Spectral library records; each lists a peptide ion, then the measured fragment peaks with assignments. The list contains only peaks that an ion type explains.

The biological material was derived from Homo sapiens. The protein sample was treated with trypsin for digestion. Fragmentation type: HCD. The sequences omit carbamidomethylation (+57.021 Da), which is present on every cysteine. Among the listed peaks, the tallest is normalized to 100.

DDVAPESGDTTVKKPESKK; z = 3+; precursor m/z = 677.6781
[102.06, 1] <E immonium>
[129.10, 8] <y1-H2O>
[130.09, 1] <y1-NH3>
[141.10, 2] <int. AP-CO>
[143.12, 2] <int. VA-CO>
[147.11, 3] <y1>
[169.10, 2] <int. AP>
[171.11, 2] <int. VA>
[187.11, 1] <int. DV-CO>
[199.11, 3] <int. PE-CO>
[203.07, 6] <a2>
[215.10, 1] <int. DV>
[216.13, 1] <int. SK>
[227.10, 5] <int. PE>
[231.06, 24] <b2>
[275.21, 1] <y2>
[302.13, 13] <a3>
[312.12, 2] <b3-H2O>
[314.13, 5] <int. PES>
[330.13, 60] <b3>
[362.24, 4] <y3>
[373.17, 1] <a4>
[401.17, 13] <b4>
[486.18, 4] <int. PESGD>
[567.97, 3] <y16+++>
[570.32, 1] <y5-H2O>
[573.35, 2] <y10++>
[588.33, 10] <y5>
[659.37, 2] <y12++>
[702.89, 11] <y13++>
[716.43, 4] <y6>
[758.40, 2] <y14-H2O++>
[767.41, 7] <y14++>
[806.93, 8] <y15-H2O++>
[815.93, 100] <y15++>
[842.45, 4] <y16-H2O++>
[844.52, 4] <y7>
[851.45, 37] <y16++>
[900.99, 4] <y17++>
[943.59, 1] <y8>
[1044.64, 1] <y9>
[1145.69, 2] <y10>
[1404.77, 1] <y13>
Confidence in the match: 0.99

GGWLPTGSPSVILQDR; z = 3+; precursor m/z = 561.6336
[157.10, 2] <int. SP-CO>
[158.09, 3] <y1-NH3>
[159.09, 100] <W immonium>
[167.08, 3] <int. SP-H2O>
[171.11, 15] <int. PT-CO>
[175.12, 35] <y1>
[181.10, 5] <int. PT-H2O>
[185.09, 3] <int. SP>
[199.11, 15] <int. PT>
[199.18, 8] <int. IL-CO>
[227.18, 5] <int. IL>
[238.12, 7] <int. PTG-H2O>
[256.13, 3] <int. PTG>
[266.15, 6] <y4++>
[283.12, 22] <b3-H2O>
[284.16, 2] <int. PSV>
[290.15, 8] <y2>
[301.13, 90] <b3>
[343.16, 18] <int. PTGS>
[386.22, 12] <a4>
[400.19, 3] <y3-H2O>
[401.18, 5] <y3-NH3>
[414.22, 13] <b4>
[418.20, 48] <y3>
[464.27, 6] <y8++>
[531.29, 83] <y4>
[635.34, 7] <y12++>
[644.37, 52] <y5>
[743.44, 17] <y6>
[830.48, 13] <y7>
[909.52, 3] <y8-H2O>
[910.50, 3] <y8-NH3>
[927.52, 49] <y8>
[1014.56, 6] <y9>
[1053.56, 2] <y10-H2O>
[1071.58, 22] <y10>
[1172.63, 10] <y11>
Confidence in the match: 0.99

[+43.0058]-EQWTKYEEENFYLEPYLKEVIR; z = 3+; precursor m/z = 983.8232
[120.08, 34] <F immonium>
[136.08, 40] <Y immonium>
[145.06, 2] <a1>
[159.09, 7] <W immonium>
[173.06, 10] <b1>
[175.12, 8] <y1>
[233.13, 7] <int. PY-CO>
[243.13, 3] <int. LE>
[244.09, 3] <int. EN>
[249.16, 5] <int. YL-CO>
[259.09, 3] <int. EE>
[261.12, 7] <int. PY>
[277.15, 4] <int. YL>
[283.14, 3] <int. FY-CO>
[301.11, 23] <b2>
[311.14, 3] <int. FY>
[374.21, 3] <int. PYL>
[387.27, 7] <y3>
[459.20, 3] <a3>
[460.78, 3] <y7++>
[487.19, 7] <b3>
[509.31, 29] <y8++>
[516.31, 10] <y4>
[564.82, 10] <y9-H2O++>
[588.24, 8] <b4>
[644.41, 14] <y5>
[730.41, 3] <int. PYLKEV>
[757.49, 14] <y6>
[764.32, 8] <b11++>
[764.82, 8] <b11++ iso1>
[879.40, 4] <b6>
[920.55, 10] <y7>
[1000.58, 3] <y8-NH3>
[1008.44, 5] <b7>
[1017.61, 100] <y8>
[1128.64, 5] <y9-H2O>
[1137.48, 5] <b8>
[1146.65, 35] <y9>
[1259.73, 29] <y10>
[1363.54, 4] <b10-NH3>
[1380.57, 13] <b10>
[1422.80, 15] <y11>
[1527.63, 4] <b11>
[1569.86, 4] <y12>
Confidence in the match: 0.90

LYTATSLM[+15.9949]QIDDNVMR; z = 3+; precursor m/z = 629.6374
[136.08, 84] <Y immonium>
[175.12, 32] <y1>
[249.16, 77] <a2>
[277.15, 17] <b2>
[289.13, 6] <y2-NH3>
[306.16, 19] <y2>
[357.18, 4] <int. QID>
[378.20, 4] <b3>
[389.19, 4] <int. LM[+15.9949]Q>
[405.23, 12] <y3>
[519.27, 42] <y4>
[532.28, 5] <b5-H2O>
[634.30, 37] <y5>
[731.32, 4] <y6-H2O>
[732.39, 13] <b7-H2O>
[749.32, 100] <y6>
[862.41, 31] <y7>
[973.44, 10] <y8-NH3>
[990.46, 15] <y8>
[1073.50, 4] <y9-CH4SO>
Confidence in the match: 0.99

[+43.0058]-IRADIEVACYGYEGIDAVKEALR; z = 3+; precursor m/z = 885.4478
[129.10, 14] <a1>
[133.04, 24] <C(cam) immonium>
[136.08, 100] <Y immonium>
[175.12, 13] <y1>
[193.10, 11] <int. YG-CO>
[221.09, 10] <int. YG>
[232.07, 5] <int. AC>
[286.14, 6] <int. GID>
[288.20, 5] <y2>
[293.11, 6] <int. YE>
[296.11, 6] <int. CY-CO>
[324.10, 5] <int. CY>
[350.13, 6] <int. GYE>
[359.24, 13] <y3>
[381.12, 14] <int. CYG>
[393.74, 5] <y7++>
[407.15, 4] <int. GYEG>
[420.73, 15] <b7++>
[451.26, 10] <y8++>
[456.25, 13] <b8++>
[488.28, 17] <y4>
[499.26, 16] <b4>
[536.31, 17] <y10++>
[600.83, 10] <y11++>
[612.35, 12] <b5>
[616.38, 33] <y5>
[682.36, 5] <y12++>
[710.88, 5] <y13++>
[711.38, 6] <y13++ iso1>
[715.44, 16] <y6>
[741.39, 60] <b6>
[786.48, 34] <y7>
[792.40, 5] <y14++>
[812.46, 4] <a7>
[840.46, 45] <b7>
[883.50, 11] <y8-H2O>
[894.47, 4] <b8-NH3>
[901.51, 64] <y8>
[907.94, 6] <y16++>
[911.49, 60] <b8>
[1014.59, 13] <y9>
[1043.53, 8] <a9>
[1071.52, 35] <b9>
[1071.61, 68] <y10>
[1182.65, 8] <y11-H2O>
[1200.66, 45] <y11>
[1206.59, 8] <a10>
[1234.59, 13] <b10>
[1291.61, 41] <b11>
[1363.72, 18] <y12>
[1420.74, 41] <y13>
[1426.67, 6] <a12>
[1454.67, 10] <b12>
[1640.73, 12] <b14>
[1743.83, 5] <y15>
[1744.84, 6] <y15 iso1>
[1814.87, 5] <y16>
Confidence in the match: 0.99